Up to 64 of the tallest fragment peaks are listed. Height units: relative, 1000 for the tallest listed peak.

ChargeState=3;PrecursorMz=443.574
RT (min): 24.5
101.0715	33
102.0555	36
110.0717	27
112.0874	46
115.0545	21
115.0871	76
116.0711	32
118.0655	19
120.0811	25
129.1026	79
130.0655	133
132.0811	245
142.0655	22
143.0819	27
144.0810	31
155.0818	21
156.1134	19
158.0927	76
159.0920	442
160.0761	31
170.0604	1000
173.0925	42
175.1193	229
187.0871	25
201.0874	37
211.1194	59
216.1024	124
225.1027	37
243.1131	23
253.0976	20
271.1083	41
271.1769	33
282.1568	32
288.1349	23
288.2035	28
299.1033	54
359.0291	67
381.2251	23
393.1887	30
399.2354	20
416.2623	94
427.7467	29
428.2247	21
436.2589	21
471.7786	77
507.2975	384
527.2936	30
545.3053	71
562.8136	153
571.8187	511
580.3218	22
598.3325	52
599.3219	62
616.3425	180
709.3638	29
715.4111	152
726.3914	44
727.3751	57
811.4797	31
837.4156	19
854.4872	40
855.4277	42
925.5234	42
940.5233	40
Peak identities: 175.1193 (y1 +R); 288.2035 (y2 +L); 416.2623 (y3 +Q); 545.3053 (y4 +E); 616.3425 (y5 +A); 715.4111 (y6 +V); 436.2589 (y7++ +R); 471.7786 (y8++ +A); 507.2975 (y9++ +A); 571.8187 (y10++ +E); 158.0927 (y1-NH3); 271.1769 (y2-NH3); 399.2354 (y3-NH3); 527.2936 (y4-H2O); 598.3325 (y5-H2O); 599.3219 (y5-NH3); 854.4872 (y7-NH3); 427.7467 (y7-NH3++); 925.5234 (y8-NH3); 562.8136 (y10-H2O++); 288.1349 (a2); 115.0871 (int(AA-CO)); 143.0819 (int(AA)); 173.0925 (int(EA-CO)); 201.0874 (int(EA)); 428.2247 (int(EAAR)); 101.0715 (imm Q); 102.0555 (imm E); 112.0874 (imm R-NH3); 159.0920 (imm W)
Sequences that fit: {"WEAARVAEQLR": "confident"}
Matched intensity: 55%; Measured neutral mass: 1327.700 Da

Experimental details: The sample analysed here came from Homo sapiens. Conditions of this sample: strain: EBV-transformed B-lymphoblastoid cell line; material: cells; medium: RPMI with 10% fetal calf serum; extract: HLA-DQ bound peptides, anti-DQ affinity purification and acid elution; method: nano-LC C18, Q Exactive data-dependent acquisition, positive mode. MS2 fragmentation method: HCD.